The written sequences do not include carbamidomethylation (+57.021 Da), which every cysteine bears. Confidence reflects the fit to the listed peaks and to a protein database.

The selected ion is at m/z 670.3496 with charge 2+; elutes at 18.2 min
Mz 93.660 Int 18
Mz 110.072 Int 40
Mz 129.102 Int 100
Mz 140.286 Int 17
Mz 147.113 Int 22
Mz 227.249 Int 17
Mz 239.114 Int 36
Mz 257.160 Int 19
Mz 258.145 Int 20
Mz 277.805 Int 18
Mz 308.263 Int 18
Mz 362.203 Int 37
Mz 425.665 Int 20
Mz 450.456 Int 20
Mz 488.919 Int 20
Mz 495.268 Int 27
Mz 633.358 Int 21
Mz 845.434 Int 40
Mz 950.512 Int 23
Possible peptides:
- KQTHPDTGISQK, probability 90%
Chemical formula: C56H94N18O20 | Calculated monoisotopic mass: 1338.6892 Da | Intensity explained: 68% | Backbone bonds with an ion: 5 of 11 | Observed mass: 1338.685 Da | Cleavage: one end was not made by the enzyme
Assignments: immonium H (110.07), y_1-H2O (129.10), y_1 (147.11), int. TH (239.11), b_2 (257.16), y_2-NH3 (258.15), y_3 (362.20), b_4 (495.27), y_6 (633.36), y_8 (845.43)

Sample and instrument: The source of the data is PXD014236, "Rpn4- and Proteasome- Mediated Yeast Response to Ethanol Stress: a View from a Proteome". Organism: Saccharomyces cerevisiae. Conditions of this sample: medium: YPD. Proteolysis: trypsin. Instrument | Q Exactive HF.